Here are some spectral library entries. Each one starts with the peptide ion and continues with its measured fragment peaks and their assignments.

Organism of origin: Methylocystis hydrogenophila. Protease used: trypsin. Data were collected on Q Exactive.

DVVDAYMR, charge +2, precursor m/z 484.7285
70.066 / 6, 72.081 / 37 immonium V, 74.061 / 2, 84.045 / 2, 84.081 / 2, 86.097 / 12, 88.040 / 2 a(1), 101.071 / 2, 110.072 / 3, 120.081 / 8
127.087 / 4, 129.066 / 1, 129.102 / 2, 130.086 / 1, 136.076 / 3 immonium Y, 142.086 / 4, 147.113 / 2, 157.134 / 1, 158.093 / 1 y(1)-NH3, 169.097 / 6
170.081 / 1, 171.076 / 2, 171.149 / 1, 173.129 / 1, 175.119 / 10 y(1), 187.108 / 100 a(2), 189.087 / 2, 215.103 / 39 b(2), 217.082 / 3, 235.107 / 1 internal AY
238.118 / 3, 268.166 / 1, 272.171 / 1, 286.140 / 2 internal VDA, 289.133 / 4 y(2)-NH3, 306.159 / 3 y(2), 314.172 / 1 b(3), 350.133 / 2 internal DAY, 382.736 / 1, 445.254 / 2
449.201 / 2 internal VDAY, 452.194 / 1 y(3)-NH3, 469.222 / 5 y(3), 500.771 / 2, 509.284 / 3, 527.354 / 2, 540.260 / 27 y(4), 544.803 / 5, 618.336 / 4, 638.263 / 1 y(5)-NH3
655.286 / 40 y(5), 754.355 / 43 y(6), 863.407 / 1
Est. probability: 0.99